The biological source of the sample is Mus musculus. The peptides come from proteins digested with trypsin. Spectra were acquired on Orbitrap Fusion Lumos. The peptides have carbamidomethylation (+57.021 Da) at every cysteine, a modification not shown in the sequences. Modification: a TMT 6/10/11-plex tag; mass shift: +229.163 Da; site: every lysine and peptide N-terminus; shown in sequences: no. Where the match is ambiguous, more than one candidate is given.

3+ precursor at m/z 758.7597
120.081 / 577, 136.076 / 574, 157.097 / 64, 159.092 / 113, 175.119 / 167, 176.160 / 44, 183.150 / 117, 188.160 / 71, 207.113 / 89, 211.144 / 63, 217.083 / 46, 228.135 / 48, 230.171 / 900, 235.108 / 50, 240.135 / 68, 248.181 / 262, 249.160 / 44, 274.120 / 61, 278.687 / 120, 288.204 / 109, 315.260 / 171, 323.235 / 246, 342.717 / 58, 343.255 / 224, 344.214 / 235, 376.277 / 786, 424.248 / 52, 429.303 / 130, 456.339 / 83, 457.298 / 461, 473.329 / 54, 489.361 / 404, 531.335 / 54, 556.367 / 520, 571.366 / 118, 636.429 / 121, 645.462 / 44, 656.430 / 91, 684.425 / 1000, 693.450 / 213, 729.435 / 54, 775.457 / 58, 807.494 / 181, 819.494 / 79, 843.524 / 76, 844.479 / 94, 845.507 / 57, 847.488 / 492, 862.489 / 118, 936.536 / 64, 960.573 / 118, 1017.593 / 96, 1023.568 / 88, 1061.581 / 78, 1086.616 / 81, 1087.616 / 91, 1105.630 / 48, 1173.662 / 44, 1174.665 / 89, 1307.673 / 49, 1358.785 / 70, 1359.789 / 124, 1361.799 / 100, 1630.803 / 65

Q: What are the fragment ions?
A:
| m/z | ion |
|---|---|
| 120.081 | F immonium |
| 136.076 | Y immonium |
| 207.113 | internal-SF-CO |
| 217.083 | internal-SE |
| 228.135 | internal-VQ |
| 230.171 | tag ion |
| 235.108 | internal-SF |
| 344.214 | b1 |
| 376.277 | y1 |
| 429.303 | a2 |
| 457.298 | b2 |
| 489.361 | y2 |
| 556.367 | b3 |
| 636.429 | y3 |
| 656.430 | a4 |
| 684.425 | b4 |
| 693.450 | y4 |
| 807.494 | y5 |
| 819.494 | a5 |
| 847.488 | b5 |
| 936.536 | y6 |
| 960.573 | b6 |
| 1017.593 | b7 |
| 1023.568 | y7 |
| 1086.616 | b8-H2O |
| 1087.616 | b8-H2O 13C |

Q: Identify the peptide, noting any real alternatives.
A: NIVQYLGSFSENGFIK
Confidence: 0.99
Other candidates: -

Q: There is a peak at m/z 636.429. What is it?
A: m/z 636.429 is y3: the last 3 residues (FIK), charge 1+.

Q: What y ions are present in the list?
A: y1, y2, y3, y4, y5, y6 and y7.

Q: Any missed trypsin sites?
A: Missed sites: 0.

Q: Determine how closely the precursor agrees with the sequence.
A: Since the calculated m/z is 758.7560, the error works out to +4.9 ppm.